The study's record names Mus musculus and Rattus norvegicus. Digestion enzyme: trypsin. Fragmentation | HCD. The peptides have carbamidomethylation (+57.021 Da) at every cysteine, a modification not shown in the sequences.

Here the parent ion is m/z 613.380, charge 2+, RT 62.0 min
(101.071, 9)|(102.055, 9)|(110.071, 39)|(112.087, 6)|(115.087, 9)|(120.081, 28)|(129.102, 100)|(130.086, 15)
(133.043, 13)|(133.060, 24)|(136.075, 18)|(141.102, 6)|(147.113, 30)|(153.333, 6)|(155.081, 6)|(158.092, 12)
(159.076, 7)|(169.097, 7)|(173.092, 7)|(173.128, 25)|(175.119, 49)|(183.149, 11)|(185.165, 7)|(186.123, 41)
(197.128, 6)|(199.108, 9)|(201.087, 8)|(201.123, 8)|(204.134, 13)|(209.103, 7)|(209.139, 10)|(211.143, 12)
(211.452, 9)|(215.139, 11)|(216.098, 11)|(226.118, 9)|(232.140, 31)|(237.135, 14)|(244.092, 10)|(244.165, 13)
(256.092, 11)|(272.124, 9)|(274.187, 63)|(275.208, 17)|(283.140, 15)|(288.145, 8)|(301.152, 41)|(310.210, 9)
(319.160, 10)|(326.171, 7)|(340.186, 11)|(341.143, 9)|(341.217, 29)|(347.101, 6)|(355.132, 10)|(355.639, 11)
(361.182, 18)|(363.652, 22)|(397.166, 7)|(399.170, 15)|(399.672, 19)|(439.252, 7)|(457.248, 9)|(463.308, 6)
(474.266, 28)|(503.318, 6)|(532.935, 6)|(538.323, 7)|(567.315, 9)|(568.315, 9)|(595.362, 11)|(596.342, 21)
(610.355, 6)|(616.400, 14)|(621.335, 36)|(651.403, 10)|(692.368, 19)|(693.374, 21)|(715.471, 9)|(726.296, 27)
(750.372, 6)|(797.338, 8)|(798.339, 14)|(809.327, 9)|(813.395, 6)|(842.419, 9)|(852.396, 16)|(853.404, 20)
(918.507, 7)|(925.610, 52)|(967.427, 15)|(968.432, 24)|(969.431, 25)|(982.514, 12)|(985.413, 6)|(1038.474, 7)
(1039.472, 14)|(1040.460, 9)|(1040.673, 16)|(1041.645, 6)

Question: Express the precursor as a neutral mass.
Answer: It comes to 1224.745 Da, via (m/z − 1.00728) × 2.

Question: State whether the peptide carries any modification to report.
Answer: None.

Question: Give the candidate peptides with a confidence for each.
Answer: GKDPLVLLDKK, probability 99%

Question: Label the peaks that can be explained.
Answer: 129.102 = y1-H2O; 925.610 = y8; 186.123 = b2; 301.152 = b3; 147.113 = y1; 275.208 = y2; 130.086 = y1-NH3; 283.140 = b3-H2O; 616.400 = y5; 715.471 = y6; 169.097 = b2-NH3; 610.355 = b6; 463.308 = y8++; 503.318 = y4
Further peaks fit a co-eluting peptide: HVCTNNAADCAFLEGR (3+, m/z 612.27): 175.119 = y1; 232.140 = y2; 237.135 = b2; 361.182 = y3; 397.166 = b3; 474.266 = y4; 621.335 = y5; 692.368 = y6; 726.296 = b6; 797.338 = b7; 852.396 = y7; 967.427 = y8; 1038.474 = y9